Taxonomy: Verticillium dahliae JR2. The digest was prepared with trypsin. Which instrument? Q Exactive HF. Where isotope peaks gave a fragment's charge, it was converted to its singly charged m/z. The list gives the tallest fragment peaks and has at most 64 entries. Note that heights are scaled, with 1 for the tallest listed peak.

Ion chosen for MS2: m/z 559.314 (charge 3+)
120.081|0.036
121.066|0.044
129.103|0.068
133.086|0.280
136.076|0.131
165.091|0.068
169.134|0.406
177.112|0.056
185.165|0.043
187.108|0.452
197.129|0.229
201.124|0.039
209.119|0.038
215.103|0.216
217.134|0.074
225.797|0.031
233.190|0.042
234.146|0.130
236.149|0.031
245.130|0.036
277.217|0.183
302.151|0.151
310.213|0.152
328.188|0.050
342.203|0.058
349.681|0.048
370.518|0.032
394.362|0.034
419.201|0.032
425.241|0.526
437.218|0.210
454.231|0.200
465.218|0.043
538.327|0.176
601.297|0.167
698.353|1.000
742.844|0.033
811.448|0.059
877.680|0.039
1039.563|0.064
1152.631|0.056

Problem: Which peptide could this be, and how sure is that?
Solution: DVIPVIDLLPFGYSK (near certain)

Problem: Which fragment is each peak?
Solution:
* 234.146 = y2
* 454.231 = y4
* 601.297 = y5
* 698.353 = y6
* 349.681 = y6^2
* 1152.631 = y10
* 215.103 = b2
* 328.188 = b3
* 425.241 = b4
* 129.103 = y1-H2O
* 187.108 = a2
* 169.134 = internal PV-CO
* 197.129 = internal PV
* 217.134 = internal PF-CO
* 245.130 = internal PF
* 302.151 = internal PFG
* 310.213 = internal VIP
* 342.203 = internal IDL
* 465.218 = internal PFGY
* 538.327 = internal PVIDL
* 120.081 = Imm-F
* 136.076 = Imm-Y